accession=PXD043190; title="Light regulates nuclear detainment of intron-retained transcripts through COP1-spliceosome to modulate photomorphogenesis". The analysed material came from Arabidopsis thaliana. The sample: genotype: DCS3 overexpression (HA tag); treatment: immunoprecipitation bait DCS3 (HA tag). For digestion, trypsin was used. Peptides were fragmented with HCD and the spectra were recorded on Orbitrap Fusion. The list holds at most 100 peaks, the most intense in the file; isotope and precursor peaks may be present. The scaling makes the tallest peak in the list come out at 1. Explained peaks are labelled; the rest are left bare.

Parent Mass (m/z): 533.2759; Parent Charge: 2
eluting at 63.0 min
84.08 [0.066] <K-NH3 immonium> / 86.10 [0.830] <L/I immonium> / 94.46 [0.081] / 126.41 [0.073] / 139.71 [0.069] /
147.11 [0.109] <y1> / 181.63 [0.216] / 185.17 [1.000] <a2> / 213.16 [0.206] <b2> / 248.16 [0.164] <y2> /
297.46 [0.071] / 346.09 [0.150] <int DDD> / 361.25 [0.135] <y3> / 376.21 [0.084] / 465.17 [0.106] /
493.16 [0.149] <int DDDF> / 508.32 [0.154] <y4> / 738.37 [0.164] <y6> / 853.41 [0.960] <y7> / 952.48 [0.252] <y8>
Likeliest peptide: LVDDDFLTK - confident
Modified residues: none
Elemental formula: C48H76N10O17
Cleavages seen: 7 of 8
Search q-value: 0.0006
Observed mass: 1064.537 Da